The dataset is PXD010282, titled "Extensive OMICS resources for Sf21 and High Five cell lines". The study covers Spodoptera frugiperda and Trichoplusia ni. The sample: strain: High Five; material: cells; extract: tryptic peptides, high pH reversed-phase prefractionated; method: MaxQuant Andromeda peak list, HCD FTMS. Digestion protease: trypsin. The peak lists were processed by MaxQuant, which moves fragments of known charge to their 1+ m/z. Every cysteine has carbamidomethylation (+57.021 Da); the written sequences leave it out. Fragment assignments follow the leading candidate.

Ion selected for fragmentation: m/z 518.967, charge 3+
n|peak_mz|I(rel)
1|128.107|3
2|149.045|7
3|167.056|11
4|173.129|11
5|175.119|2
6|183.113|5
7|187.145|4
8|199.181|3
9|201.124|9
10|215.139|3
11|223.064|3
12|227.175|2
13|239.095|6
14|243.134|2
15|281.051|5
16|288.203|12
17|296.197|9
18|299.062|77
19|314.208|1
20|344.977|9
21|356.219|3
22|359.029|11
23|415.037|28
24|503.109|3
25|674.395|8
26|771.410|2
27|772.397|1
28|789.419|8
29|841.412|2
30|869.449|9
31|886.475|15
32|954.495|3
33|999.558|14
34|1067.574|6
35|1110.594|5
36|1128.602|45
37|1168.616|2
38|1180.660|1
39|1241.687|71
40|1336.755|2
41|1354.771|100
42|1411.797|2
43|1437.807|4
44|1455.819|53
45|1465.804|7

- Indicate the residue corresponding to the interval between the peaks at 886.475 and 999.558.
  Gap 113.083: leucine or isoleucine (L/I), residue mass 113.084.

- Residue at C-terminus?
  R, that is, arginine.

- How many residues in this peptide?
  Number of residues: 13.

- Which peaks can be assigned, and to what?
  1354.771 is y11; 1241.687 is y10; 1455.819 is y12; 1128.602 is y9; 886.475 is y7; 999.558 is y8; 288.203 is y2; 173.129 is a2; 296.197 is b3-H2O; 201.124 is b2; 869.449 is y7-NH3; 789.419 is y6; 674.395 is y5; 1110.594 is y9-H2O; 183.113 is b2-H2O; 187.145 is int(TL-CO); 1437.807 is y12-H2O; 199.181 is int(LL-CO); 215.139 is int(TL); 356.219 is int(LLE); 175.119 is y1; 1336.755 is y11-H2O; 243.134 is int(LE); 227.175 is int(LL); 771.410 is y6-H2O; 772.397 is y6-NH3; 314.208 is b3

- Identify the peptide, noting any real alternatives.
  VTLLELPN[Deamidated]RTEIR
Estimated confidence: probable, 95%
Competing matches: VTLLELPNR[Deamidated]TEIR - outside chance, 5%
The fragments leave the site open.

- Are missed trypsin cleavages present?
  Yes; the enzyme missed 1, after R9.